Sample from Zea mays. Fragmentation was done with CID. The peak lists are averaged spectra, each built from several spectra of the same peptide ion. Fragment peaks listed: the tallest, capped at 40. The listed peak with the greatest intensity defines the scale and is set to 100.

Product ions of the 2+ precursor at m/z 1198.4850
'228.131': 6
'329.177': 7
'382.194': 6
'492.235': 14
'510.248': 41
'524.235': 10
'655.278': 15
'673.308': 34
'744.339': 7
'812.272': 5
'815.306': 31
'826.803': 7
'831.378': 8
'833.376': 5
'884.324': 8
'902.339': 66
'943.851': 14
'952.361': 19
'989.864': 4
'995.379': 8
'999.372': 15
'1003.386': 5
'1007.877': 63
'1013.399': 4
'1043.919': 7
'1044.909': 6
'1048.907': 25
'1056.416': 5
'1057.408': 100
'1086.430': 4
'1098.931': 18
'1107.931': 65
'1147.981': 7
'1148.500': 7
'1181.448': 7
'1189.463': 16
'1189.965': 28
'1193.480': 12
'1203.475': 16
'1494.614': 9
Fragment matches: y3 +VTY = 382.194 | y4 +Q = 510.248 | y5 +Y = 673.308 | y6 +A = 744.339 | y7 +S = 831.378 | y10 +SC(cam)D = 1193.480 | y13 +PGF = 1494.614 | y18 2+ = 1048.907 | b5 = 524.235 | b6 +M = 655.278 | b7 +C(cam) = 815.306 | b8 +S = 902.339 | b9 +P = 999.372 | b10 +G = 1056.416 | b11 +F = 1203.475 | b15 2+ = 826.803 | b17 2+ +AY = 943.851 | b18 2+ +Q = 1007.877 | b19 2+ +V = 1057.408 | b20 2+ +T = 1107.931 | y4-H2O = 492.235 | b8-H2O = 884.324 | b20-H2O 2+ = 1098.931 | parent-H2O 2+ = 1189.463 | parent-NH3 2+ = 1189.965 | internal-QV = 228.131 | internal-QVT = 329.177
Putative peptide: IDAHSMC(cam)SPGFSC(cam)DSAYQVTY
How sure: high
Other possibilities: none close
Formula: C101H146N26O36S3
Calculated monoisotopic mass: 2394.9555 Da
Backbone bonds with an ion: 15 of 20